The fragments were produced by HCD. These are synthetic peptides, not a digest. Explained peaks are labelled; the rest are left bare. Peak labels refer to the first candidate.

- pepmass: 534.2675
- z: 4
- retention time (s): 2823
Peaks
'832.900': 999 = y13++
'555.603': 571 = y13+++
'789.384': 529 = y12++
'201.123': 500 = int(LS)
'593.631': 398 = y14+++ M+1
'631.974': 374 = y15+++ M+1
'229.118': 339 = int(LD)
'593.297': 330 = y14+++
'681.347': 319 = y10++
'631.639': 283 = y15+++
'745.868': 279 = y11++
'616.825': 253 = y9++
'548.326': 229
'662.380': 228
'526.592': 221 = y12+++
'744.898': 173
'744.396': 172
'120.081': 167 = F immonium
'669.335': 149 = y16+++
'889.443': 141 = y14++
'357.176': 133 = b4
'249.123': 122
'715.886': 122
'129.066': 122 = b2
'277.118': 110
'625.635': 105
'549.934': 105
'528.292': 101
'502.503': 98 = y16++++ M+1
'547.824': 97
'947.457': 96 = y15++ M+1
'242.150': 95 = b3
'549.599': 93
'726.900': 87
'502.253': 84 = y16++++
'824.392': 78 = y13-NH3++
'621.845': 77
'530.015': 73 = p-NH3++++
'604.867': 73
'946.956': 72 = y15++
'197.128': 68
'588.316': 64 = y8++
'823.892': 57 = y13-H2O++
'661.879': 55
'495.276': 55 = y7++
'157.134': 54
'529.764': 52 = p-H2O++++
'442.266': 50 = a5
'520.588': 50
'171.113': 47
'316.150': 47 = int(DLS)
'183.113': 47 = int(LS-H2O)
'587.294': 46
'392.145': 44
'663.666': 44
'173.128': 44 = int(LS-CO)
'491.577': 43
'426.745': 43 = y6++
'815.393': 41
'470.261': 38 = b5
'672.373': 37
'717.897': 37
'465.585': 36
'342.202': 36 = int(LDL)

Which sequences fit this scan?
#1 GALDLSSEEGWHLFRFNR (99%)